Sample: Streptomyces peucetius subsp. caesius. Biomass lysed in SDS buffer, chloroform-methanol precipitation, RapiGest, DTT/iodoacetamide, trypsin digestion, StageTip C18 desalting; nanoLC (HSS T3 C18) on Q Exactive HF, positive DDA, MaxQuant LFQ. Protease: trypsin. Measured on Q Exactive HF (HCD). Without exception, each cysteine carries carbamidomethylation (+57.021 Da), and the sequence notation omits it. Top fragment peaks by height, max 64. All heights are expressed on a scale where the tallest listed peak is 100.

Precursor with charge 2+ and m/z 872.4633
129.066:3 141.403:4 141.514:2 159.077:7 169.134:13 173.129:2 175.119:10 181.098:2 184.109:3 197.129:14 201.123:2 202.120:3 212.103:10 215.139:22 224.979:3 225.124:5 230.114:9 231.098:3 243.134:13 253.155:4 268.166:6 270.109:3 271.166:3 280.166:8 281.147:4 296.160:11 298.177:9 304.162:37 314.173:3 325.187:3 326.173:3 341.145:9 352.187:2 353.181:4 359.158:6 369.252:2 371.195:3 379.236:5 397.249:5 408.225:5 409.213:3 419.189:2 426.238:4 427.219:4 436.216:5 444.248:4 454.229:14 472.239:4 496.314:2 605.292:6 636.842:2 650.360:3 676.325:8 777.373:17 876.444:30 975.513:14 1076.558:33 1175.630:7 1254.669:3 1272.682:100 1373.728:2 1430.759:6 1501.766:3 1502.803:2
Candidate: ELAGTPVTVVTASVDER
Probability: 99%
Formula: C74H126N20O28
Precursor mass error: +4.0 ppm
Matched intensity: 81%
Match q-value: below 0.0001
Precursor neutral mass: 1742.912 Da
Residues the ladder does not order: E1-L2, S13-V14
Matched peaks:
129.066 3 internal-AG
141.403 4 ?
141.514 2 ?
159.077 7 internal-GT
169.134 13 internal-PV-CO
173.129 2 internal-VT-CO
175.119 10 y1
181.098 2 ?
184.109 3 ?
197.129 14 internal-PV
201.123 2 internal-VT
202.120 3 ?
212.103 10 internal-AGT-H2O
215.139 22 a2
224.979 3 ?
225.124 5 b2-H2O
230.114 9 internal-AGT
231.098 3 ?
243.134 13 b2
253.155 4 ?
268.166 6 ?
270.109 3 ?
271.166 3 ?
280.166 8 internal-TPV-H2O
281.147 4 ?
296.160 11 b3-H2O
298.177 9 internal-TPV
304.162 37 y2
314.173 3 b3
325.187 3 ?
326.173 3 ?
341.145 9 ?
352.187 2 ?
353.181 4 b4-H2O
359.158 6 ?
369.252 2 ?
371.195 3 b4
379.236 5 ?
397.249 5 ?
408.225 5 ?
409.213 3 ?
419.189 2 y3
426.238 4 ?
427.219 4 ?
436.216 5 ?
444.248 4 a5
454.229 14 b5-H2O
472.239 4 b5
496.314 2 internal-PVTVV
605.292 6 y5
636.842 2 y12++
650.360 3 ?
676.325 8 y6
777.373 17 y7
876.444 30 y8
975.513 14 y9
1076.558 33 y10
1175.630 7 y11
1254.669 3 y12-H2O
1272.682 100 y12
1373.728 2 y13
1430.759 6 y14
1501.766 3 ?
1502.803 2 ?